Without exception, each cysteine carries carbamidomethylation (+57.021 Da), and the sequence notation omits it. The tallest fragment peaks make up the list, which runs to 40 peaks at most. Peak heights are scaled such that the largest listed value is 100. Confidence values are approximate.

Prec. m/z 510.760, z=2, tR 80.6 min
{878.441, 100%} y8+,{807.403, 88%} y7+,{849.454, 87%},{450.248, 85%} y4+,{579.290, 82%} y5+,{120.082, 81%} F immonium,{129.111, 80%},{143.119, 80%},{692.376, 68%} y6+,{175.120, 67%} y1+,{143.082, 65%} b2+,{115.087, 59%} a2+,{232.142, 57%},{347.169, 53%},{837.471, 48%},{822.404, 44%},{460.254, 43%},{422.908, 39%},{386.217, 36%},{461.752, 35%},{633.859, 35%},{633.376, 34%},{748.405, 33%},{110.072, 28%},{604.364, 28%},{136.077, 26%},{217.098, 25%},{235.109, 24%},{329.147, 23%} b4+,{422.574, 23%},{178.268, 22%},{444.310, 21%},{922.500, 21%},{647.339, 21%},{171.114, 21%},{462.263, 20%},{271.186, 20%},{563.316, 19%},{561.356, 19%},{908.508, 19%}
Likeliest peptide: AAADLEGFAR, probability 99%
Formula: C44H69N13O15 | Cleavages seen: 6 of 9 | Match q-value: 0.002 | Protein's organism: Rhizobium etli | Observed mass: 1019.505 Da | Residues the ladder does not order: G7-A9

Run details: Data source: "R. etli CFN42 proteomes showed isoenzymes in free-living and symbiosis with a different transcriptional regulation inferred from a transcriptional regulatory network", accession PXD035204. Sample source (organism): Rhizobium etli CFN 42. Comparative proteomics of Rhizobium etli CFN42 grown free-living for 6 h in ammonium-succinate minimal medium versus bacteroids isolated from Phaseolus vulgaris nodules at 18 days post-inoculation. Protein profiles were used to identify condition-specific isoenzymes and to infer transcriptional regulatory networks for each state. Sample conditions: strain: CFN42; material: bacteroids from root nodules; setting: symbiosis with Phaseolus vulgaris; time: 18 days post-inoculation. Proteins were subjected to digestion with trypsin. Measured on LTQ (HCD).